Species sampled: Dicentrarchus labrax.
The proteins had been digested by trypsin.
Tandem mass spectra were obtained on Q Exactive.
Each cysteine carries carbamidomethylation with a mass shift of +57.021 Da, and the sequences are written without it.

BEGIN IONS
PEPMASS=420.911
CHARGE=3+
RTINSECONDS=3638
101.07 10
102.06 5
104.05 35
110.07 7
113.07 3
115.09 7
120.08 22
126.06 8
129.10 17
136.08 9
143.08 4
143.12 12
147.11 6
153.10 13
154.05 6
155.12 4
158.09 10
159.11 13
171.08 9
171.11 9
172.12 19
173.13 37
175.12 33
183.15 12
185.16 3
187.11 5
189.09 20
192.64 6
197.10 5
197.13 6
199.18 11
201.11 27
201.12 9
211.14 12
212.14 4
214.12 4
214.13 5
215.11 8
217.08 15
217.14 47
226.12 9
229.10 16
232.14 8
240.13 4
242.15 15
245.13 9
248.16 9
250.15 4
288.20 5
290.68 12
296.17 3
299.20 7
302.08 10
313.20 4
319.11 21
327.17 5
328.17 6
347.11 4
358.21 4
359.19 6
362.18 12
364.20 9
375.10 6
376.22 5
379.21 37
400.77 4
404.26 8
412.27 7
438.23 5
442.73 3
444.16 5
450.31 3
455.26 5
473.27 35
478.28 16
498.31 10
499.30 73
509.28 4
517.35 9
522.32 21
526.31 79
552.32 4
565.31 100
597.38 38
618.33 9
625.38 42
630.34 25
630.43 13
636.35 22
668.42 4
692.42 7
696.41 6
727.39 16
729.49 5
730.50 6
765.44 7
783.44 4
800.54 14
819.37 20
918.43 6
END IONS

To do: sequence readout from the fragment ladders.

The 3+ precursor ion, m/z 420.911, has neutral mass 1259.711 Da.

The y series goes from the C-terminus, and its starting value is water plus a proton (19.018):
y1 175.12: +156.10 = R
y2 232.14: +57.02 = G
y3 379.21: +147.07 = F
y4 478.28: +99.07 = V
y5 565.31: +87.03 = S
y6 636.35: +71.04 = A
Difference between MH+ and the last y ion: 624.37 = residues left unassigned

b fragments, read from the N-terminus, starting with one proton (1.007):
b2 214.13: +213.12 = possibly G + R, or N + V
b3 313.20: +99.07 = V
b4 412.27: +99.07 = V
b5 526.31: +114.04 = N
b6 625.38: +99.07 = V
b7 696.41: +71.03 = A
b8 783.44: +87.03 = S

These steps get as far as [gap 213.12]VVNVASVFGR, leaving the gaps open.

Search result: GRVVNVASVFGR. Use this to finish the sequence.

213.12 Da is GR, whose residues add up to 213.123.
The whole peptide comes to 1259.710 Da, against 1259.711 measured.

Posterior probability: 0.99
What each peak is:
- immonium F, 120.08
- y1-NH3, 158.09
- y1, 175.12
- b2-NH3, 197.10
- b2, 214.13
- y2-NH3, 215.11
- y2, 232.14
- b3-NH3, 296.17
- b3, 313.20
- y3-NH3, 362.18
- y3, 379.21
- b4, 412.27
- y4, 478.28
- a5, 498.31
- b5-NH3, 509.28
- b5, 526.31
- y5, 565.31
- a6, 597.38
- y6-H2O, 618.33
- b6, 625.38
- y6, 636.35
- a7, 668.42
- b7, 696.41
- b8-H2O, 765.44
- b8, 783.44